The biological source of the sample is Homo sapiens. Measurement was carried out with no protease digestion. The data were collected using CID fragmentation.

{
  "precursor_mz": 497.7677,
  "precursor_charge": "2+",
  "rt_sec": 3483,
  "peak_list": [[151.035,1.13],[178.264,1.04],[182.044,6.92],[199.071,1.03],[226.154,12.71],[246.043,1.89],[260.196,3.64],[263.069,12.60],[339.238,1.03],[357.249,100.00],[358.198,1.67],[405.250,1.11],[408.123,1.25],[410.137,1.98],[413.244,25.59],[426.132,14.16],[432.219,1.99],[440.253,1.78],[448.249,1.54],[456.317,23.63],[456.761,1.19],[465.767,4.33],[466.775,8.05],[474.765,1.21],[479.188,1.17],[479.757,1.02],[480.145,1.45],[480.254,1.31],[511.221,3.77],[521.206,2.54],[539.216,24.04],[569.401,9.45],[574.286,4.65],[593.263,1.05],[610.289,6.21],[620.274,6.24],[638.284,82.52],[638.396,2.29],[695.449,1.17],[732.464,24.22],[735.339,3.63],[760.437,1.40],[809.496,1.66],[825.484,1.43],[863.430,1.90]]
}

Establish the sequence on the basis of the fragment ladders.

Neutral mass 993.521 Da (precursor m/z 497.7677, 2+).

y series, read from the C-terminus, beginning at water plus a proton (19.018):
y2 260.196: +241.178 = a gap consistent with K + L/I
y3 357.249: +97.053 = P
y4 456.317: +99.068 = V
y5 569.401: +113.084 = L/I
y6 732.464: +163.063 = Y
MH+ exceeds the last y ion by 262.06, corresponding to a gap consistent with D + M(+15.99), or M + M

We read the b series from the N-terminus, starting from a proton (1.007):
b2 263.069: +262.062 = a gap consistent with D + M(+15.99), or M + M
b3 426.132: +163.063 = Y
b4 539.216: +113.084 = L/I
b5 638.284: +99.068 = V
b6 735.339: +97.055 = P
b7 863.430: +128.091 = K
Step from the last b ion to MH+ less water: 113.09 = L/I

Result: <gap 262.062>YLVPKL, incomplete where a mass is shown. Each L may be isoleucine.

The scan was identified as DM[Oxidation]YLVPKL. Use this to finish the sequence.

- DM[Oxidation]: calculated 262.062, observed 262.062
Whole peptide: calculated 993.521 Da, measured 993.521.

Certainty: 99%
Fragment ions:
- 199.071: b2-CH4SO
- 226.154: PK internal
- 260.196: y2
- 263.069: b2
- 339.238: y3-H2O
- 357.249: y3
- 408.123: b3-H2O
- 426.132: b3
- 432.219: b7^2
- 440.253: y7^2
- 456.317: y4
- 465.767: precursor-CH4SO^2
- 511.221: a4
- 521.206: b4-H2O
- 539.216: b4
- 569.401: y5
- 574.286: b5-CH4SO
- 610.289: a5
- 620.274: b5-H2O
- 638.284: b5
- 732.464: y6
- 735.339: b6
- 863.430: b7